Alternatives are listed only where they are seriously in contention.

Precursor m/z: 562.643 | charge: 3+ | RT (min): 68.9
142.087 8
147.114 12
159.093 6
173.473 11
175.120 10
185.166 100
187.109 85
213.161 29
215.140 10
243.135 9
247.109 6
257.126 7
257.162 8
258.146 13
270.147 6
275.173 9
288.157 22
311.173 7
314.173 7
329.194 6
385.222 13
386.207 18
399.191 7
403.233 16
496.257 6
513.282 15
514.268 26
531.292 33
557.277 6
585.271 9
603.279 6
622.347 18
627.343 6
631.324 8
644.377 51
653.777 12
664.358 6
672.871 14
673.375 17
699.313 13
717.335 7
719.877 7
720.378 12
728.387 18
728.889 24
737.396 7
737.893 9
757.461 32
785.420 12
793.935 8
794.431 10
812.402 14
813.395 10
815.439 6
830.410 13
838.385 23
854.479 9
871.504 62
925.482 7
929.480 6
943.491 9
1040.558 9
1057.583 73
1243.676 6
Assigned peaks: 147.11: y1, 159.09: Imm-W, 185.17: a2, 213.16: b2, 215.14: int(LE-CO), 243.14: int(LE), 257.13: int(QQ), 257.16: y2-H2O, 258.15: y2-NH3, 270.15: int(TK[+58.0055]-H2O), 275.17: y2, 288.16: int(TK[+58.0055]), 385.22: y3-H2O, 386.21: y3-NH3, 403.23: y3, 513.28: y4-H2O, 514.27: y4-NH3, 531.29: y4, 603.28: int(ETK[+58.0055]W), 622.35: y9 2+, 644.38: y5, 664.36: y10-NH3 2+, 672.87: y10 2+, 673.38: y10 2+ iso1, 728.39: y11-H2O 2+, 728.89: y11-H2O 2+ iso1, 737.40: y11 2+, 737.89: y11 2+ iso1, 757.46: y6, 785.42: y12-NH3 2+, 793.94: y12 2+, 794.43: y12 2+ iso1, 815.44: b6, 854.48: y7-NH3, 871.50: y7, 929.48: b7, 1040.56: y8-NH3, 1057.58: y8, 1243.68: y9
Proposed peptides:
1) VLETK[+58.0055]WNLLQQQK, moderate
Measured neutral mass: 1684.907 Da

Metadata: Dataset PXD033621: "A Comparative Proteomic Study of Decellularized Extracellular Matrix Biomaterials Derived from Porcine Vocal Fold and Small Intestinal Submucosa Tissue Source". Material from Sus scrofa was analysed. Experimental condition: material: vocal fold; treatment: decellularized. Protein digestion was performed with trypsin. For these measurements the instrument was Orbitrap Fusion.